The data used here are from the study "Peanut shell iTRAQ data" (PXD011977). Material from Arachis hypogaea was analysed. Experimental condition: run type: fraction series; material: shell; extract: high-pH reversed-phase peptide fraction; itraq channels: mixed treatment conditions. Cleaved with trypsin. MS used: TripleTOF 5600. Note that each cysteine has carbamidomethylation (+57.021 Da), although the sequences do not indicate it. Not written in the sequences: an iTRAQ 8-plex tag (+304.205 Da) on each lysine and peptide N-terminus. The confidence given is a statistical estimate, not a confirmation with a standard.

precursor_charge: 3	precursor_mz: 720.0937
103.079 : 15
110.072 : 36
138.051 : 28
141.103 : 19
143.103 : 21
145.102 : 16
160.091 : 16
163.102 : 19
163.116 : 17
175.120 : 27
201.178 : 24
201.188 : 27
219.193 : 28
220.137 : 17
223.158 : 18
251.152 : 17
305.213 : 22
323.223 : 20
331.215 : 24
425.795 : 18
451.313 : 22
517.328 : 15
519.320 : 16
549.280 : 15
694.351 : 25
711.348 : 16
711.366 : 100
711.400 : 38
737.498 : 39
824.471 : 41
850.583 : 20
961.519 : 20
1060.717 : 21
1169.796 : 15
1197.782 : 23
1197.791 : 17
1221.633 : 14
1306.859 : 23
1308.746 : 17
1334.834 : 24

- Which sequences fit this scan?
  KIPIHHIPGPEGVR
Est. probability: 0.99

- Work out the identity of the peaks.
  y7 = 711.366 | y8 = 824.471 | b1 = 737.498 | y13^2 = 711.400 | Imm-H = 110.072 | y1 = 175.120 | y7-17 = 694.351 | b6 = 1334.834 | y3 = 331.215 | cleaved tag = 305.213 | b4 = 1060.717 | b2 = 850.583 | y9 = 961.519 | b2^2 = 425.795 | b5 = 1197.791 | a5 = 1169.796